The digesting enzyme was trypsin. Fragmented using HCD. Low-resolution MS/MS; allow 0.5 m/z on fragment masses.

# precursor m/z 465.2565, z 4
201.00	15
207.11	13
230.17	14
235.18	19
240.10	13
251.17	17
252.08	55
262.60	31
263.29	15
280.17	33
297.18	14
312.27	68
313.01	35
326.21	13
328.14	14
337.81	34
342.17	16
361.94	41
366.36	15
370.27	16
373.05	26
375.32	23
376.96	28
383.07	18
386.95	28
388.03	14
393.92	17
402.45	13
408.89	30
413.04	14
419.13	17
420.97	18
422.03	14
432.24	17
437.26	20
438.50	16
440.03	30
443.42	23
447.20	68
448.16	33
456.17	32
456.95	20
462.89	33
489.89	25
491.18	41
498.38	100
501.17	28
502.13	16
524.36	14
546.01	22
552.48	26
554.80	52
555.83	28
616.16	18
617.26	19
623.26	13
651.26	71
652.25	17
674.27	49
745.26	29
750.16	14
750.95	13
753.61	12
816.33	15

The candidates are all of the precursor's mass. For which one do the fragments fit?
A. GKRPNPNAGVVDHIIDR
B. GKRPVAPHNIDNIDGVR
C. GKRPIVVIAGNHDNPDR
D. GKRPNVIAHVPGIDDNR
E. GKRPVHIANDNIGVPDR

The answer is C. Matched b and y ions by option: 6 for A, 3 for B, 20 for C, 10 for D and 6 for E.

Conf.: confident
Peak assignments:
  312.27 b9(3+)
  326.21 b6(2+)
  342.17 b3
  386.95 y3
  432.24 b8(2+)
  462.89 y8(2+)
  498.38 y9(2+)
  501.17 y4
  554.80 y10(2+)
  616.16 y5
  651.26 b6
  652.25 b6 13C